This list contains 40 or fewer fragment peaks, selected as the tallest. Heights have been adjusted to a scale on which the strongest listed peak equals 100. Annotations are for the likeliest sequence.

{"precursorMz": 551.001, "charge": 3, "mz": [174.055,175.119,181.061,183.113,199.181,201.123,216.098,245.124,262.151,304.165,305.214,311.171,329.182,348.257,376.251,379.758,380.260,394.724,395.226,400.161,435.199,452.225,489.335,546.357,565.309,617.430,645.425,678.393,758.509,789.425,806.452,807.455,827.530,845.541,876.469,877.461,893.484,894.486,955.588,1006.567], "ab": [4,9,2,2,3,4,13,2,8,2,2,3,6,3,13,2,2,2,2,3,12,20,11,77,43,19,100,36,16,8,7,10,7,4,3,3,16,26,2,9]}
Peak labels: {"y1": 175.12, "int. LS-18": 183.11, "int. LS": 201.12, "int. SQ": 216.10, "y2-17": 245.12, "y2": 262.15, "int. IW[+3.9949]": 304.17, "intact tag": 305.21, "int. LSQ-18": 311.17, "int. LSQ": 329.18, "a1": 348.26, "b1": 376.25, "y6-18^2": 394.72, "y3-17": 435.20, "y3": 452.23, "b2": 489.34, "b3": 546.36, "y4": 565.31, "a4": 617.43, "b4": 645.43, "y5": 678.39, "b5": 758.51, "y6-17": 789.43, "y6": 806.45, "b6-18": 827.53, "b6": 845.54, "y7": 893.48, "b7-18": 955.59, "y8": 1006.57}
Best candidate: [+304.2071]-ALGVLSQLIW[+3.9949]SR (prob. 90%)
Chemical formula: C69[13C]7H128N18[15N]2O20 | Intensity explained: 88% | Cleavages seen: 11 of 11 | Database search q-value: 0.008 | Protein match: Citrate synthase (CS, A0A9F2Q3X3) | Protein positions: 432-443 | Measured neutral mass: 1649.981 Da | Order taken from the database: none

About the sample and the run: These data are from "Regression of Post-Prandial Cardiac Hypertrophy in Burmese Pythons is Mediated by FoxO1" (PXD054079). The sample under study is from Python bivittatus. Sample details: material: heart ventricle tissue; mixed: pooled feeding timepoints (TMT multiplex). The proteins had been digested by trypsin. Instrument for these spectra: Q Exactive HF-X. The peak lists were processed by MaxQuant, which moves fragments of known charge to their 1+ m/z.